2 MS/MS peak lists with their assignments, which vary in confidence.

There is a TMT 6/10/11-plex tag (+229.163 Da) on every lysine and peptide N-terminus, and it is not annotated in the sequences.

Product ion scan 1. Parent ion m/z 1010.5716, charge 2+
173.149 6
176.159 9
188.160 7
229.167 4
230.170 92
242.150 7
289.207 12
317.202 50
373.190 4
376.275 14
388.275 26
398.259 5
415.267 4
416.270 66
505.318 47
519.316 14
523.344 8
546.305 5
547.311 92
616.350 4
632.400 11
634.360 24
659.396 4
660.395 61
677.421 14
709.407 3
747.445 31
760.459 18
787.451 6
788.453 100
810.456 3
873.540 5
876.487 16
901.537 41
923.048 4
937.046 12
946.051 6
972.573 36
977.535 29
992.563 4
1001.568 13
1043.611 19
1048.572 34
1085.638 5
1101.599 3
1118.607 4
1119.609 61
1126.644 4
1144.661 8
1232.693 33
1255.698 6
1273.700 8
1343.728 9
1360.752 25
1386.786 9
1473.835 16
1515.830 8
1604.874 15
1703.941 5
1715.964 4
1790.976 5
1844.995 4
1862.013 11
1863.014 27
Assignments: 230.170 whole tag, 242.150 int LQ, 289.207 a1, 317.202 b1, 373.190 int MLQ, 388.275 a2, 398.259 b2-H2O, 416.270 b2, 505.318 y2, 519.316 a3, 547.311 b3, 616.350 y3-H2O, 632.400 a4, 634.360 y3, 660.395 b4, 747.445 y4, 760.459 a5, 788.453 b5, 873.540 a6, 876.487 y5, 901.537 b6, 937.046 b13++, 972.573 b7, 977.535 y6, 1001.568 p-H2O++, 1043.611 b8, 1048.572 y7, 1101.599 y8-H2O, 1119.609 y8, 1126.644 b9-H2O, 1144.661 b9, 1232.693 y9, 1255.698 b10-H2O, 1273.700 b10, 1343.728 y10-NH3, 1360.752 y10, 1386.786 b11, 1473.835 y11, 1515.830 b12, 1604.874 y12, 1703.941 y13
Ranking:
1. SVMLQIAATELEKE, confident, 99%
Modified residues: only the fixed ones
Formula: C83[13C]8H156N18[15N]2O28S
Backbone bonds with an ion: 13 of 13
Precursor neutral mass: 2019.129 Da

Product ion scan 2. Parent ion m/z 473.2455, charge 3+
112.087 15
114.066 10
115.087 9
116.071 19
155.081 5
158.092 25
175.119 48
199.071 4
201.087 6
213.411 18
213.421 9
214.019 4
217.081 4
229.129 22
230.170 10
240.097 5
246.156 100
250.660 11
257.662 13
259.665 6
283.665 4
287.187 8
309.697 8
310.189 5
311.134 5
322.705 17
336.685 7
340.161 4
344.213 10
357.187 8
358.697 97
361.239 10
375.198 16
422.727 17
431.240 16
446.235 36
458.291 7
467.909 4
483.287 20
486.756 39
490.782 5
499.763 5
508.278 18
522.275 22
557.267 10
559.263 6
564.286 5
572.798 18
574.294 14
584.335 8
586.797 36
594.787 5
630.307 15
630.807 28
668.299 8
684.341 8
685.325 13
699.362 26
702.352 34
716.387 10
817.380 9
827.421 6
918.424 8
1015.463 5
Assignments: 112.087 immonium R-NH3, 158.092 y1-NH3, 175.119 y1, 229.129 y2-NH3, 230.170 whole tag, 246.156 y2, 358.697 y6++, 422.727 y7++, 431.240 a3, 699.362 y6-NH3, 716.387 y6, 827.421 y7-NH3
Ranking:
1. DGGNQEVEIAR selected as M+1, leaning, 80%
2. GERAGSGQPSSR, doubtful, 15%
Precursor neutral mass: 1416.715 Da (M+1 peak)

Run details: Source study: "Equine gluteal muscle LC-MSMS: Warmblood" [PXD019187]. The sample was sourced from Equus caballus. The sample: strain: Warmblood; material: gluteus medius muscle; mixed groups: myofibrillar myopathy and control horses in one TMT10 set; extract: RIPA buffer protein extract, tryptic peptides. The digesting enzyme was trypsin. The mass spectrometer used for acquisition was Q Exactive HF.